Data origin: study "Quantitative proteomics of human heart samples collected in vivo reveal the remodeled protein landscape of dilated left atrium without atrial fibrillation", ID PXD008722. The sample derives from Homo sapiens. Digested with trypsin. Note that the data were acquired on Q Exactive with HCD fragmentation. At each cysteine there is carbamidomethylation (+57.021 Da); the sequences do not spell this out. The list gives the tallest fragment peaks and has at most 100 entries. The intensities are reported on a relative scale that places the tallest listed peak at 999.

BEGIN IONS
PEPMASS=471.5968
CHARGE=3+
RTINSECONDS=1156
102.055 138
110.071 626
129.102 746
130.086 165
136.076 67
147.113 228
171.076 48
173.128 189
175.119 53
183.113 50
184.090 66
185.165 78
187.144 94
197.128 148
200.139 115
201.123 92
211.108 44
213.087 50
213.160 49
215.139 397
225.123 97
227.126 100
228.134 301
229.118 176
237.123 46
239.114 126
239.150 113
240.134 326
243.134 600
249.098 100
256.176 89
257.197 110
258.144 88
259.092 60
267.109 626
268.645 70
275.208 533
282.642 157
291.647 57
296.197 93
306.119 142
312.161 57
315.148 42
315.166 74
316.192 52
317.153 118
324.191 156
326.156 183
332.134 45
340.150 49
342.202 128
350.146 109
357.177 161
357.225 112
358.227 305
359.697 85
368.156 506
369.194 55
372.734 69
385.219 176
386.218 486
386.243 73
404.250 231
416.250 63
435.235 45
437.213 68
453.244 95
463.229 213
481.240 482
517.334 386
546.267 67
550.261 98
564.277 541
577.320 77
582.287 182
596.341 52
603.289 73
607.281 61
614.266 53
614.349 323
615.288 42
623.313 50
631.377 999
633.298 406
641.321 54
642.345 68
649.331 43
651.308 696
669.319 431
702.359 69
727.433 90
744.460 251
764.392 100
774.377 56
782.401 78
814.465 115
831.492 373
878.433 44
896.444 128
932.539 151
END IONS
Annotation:
y1 +K: 147.113
y2 +K: 275.208
y3 +E: 404.250
y4 +L: 517.334
y5 +N: 631.377
y5^2: 316.192
y6 +L: 744.460
y6^2: 372.734
y7 +S: 831.492
y7^2: 416.250
y8 +T: 932.539
b2 +HE: 267.109
b3 +T: 368.156
b4 +L: 481.240
b5 +T: 582.287
b5^2: 291.647
b6 +S: 669.319
b7 +L: 782.401
b8 +N: 896.444
y1-18: 129.102
y1-17: 130.086
y2-18: 257.197
y3-18: 386.243
y5-17: 614.349
y6-17: 727.433
y7-17: 814.465
b2-18: 249.098
b3-18: 350.146
b4-18: 463.229
b5-18: 564.277
b5-18^2: 282.642
b6-18: 651.308
b6-18^2: 326.156
b7-18: 764.392
b8-18: 878.433
a2: 239.114
a4: 453.244
a6: 641.321
int. SL-28: 173.128
int. SL-18: 183.113
int. TL-28: 187.144
int. TL-18: 197.128
int. LN-28: 200.139
int. SL: 201.123
int. TL: 215.139
int. LE-18: 225.123
int. LN: 228.134
int. EK-18: 240.134
int. LE: 243.134
int. EK: 258.144
int. SLN: 315.166
int. NLE: 357.177
immonium E: 102.055
immonium H: 110.071
Peptide call: HETLTSLNLEKK - almost certain, 99%
Chemical formula: C61H105N17O21
Matched intensity: 75%
Backbone bonds with an ion: 10 of 11
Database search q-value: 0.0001
From protein: Protein FAM162A (FAM162A, Q96A26)
Protein positions: 129-140